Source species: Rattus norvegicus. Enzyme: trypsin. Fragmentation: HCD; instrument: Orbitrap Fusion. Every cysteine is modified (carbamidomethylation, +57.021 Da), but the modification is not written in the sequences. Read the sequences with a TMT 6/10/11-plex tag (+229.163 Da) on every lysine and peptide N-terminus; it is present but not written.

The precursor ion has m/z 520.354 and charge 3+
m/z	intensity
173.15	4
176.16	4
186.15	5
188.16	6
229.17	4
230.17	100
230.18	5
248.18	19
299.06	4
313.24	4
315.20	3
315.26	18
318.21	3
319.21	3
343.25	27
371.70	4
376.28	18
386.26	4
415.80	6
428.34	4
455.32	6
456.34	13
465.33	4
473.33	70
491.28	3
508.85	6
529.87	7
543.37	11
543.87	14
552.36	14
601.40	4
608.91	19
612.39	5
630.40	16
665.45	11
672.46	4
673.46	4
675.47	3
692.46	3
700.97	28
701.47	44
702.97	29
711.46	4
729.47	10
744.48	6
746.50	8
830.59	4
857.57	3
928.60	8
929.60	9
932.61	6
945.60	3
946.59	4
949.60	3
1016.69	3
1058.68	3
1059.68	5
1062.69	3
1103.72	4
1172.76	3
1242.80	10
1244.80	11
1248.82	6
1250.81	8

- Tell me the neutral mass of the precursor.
  The calculation (m/z − 1.00728) × 3 returns 1558.040 Da.

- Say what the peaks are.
  tag ion 230.17, y2 473.33, b1 343.25, y7++ 608.91, y1 376.28, a1 315.26, b4 630.40, b6++ 543.87, y6++ 552.36, b2 456.34, b3 543.37, b5 729.47, y3++ 415.80, y5++ 508.85, y2-H2O 455.32, b4-H2O 612.39, b5-H2O 711.46, y6 1103.72, y4++ 465.33, a2 428.34, y3 830.59, y5 1016.69

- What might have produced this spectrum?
    LLSSVKPK [99%]

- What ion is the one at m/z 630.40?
  Peak at m/z 630.40, assigned b4: the first 4 residues (LLSS), charge 1+.

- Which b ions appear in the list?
  b1, b2, b3, b4, b5 and b6.

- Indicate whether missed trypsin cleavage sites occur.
  It has none.